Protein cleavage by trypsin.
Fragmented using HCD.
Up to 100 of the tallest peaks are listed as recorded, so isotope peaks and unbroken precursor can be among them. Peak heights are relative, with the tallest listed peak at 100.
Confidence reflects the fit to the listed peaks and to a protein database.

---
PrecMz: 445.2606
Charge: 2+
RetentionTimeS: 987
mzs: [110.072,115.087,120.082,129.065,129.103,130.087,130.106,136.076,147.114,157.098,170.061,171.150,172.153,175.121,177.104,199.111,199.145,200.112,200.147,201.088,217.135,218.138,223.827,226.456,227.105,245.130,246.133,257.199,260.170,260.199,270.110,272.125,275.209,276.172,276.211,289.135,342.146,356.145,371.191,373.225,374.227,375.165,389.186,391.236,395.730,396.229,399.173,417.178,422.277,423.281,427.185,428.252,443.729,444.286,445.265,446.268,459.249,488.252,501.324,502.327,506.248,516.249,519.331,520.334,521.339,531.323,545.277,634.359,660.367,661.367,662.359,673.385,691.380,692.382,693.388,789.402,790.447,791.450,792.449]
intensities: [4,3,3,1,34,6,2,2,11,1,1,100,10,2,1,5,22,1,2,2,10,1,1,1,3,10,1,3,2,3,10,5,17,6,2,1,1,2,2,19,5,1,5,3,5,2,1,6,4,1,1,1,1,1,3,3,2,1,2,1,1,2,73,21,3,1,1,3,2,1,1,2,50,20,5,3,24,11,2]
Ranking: {"VVGDPFKK": "very high"}
Modified residues: none
Calculated mass: 888.5069 Da
Intensity explained: 88%
Neutral mass: 888.507 Da
Residues the ladder does not order: none
Identified fragments:
120.082,Imm-F
129.103,y1-H2O
130.087,y1-NH3
130.106,y1-H2O 13C
147.114,y1
157.098,int VG
171.150,a2
172.153,a2 13C
199.145,b2
200.147,b2 13C
217.135,int PF-CO
218.138,int PF-CO 13C
245.130,int PF
246.133,int PF 13C
257.199,y2-H2O
260.170,y4²⁺
270.110,int GDP
272.125,int VGD
275.209,y2
276.172,int FK
276.211,y2 13C
371.191,b4
373.225,int PFK
374.227,int PFK 13C
395.730,y7²⁺
396.229,y7²⁺ 13C
417.178,int GDPF
422.277,y3
423.281,y3 13C
445.265,prec²⁺
488.252,int DPFK
501.324,y4-H2O
502.327,y4-H2O 13C
519.331,y4
520.334,y4 13C
521.339,y4 13C2
634.359,y5
691.380,y6
692.382,y6 13C
693.388,y6 13C2
790.447,y7
791.450,y7 13C
792.449,y7 13C2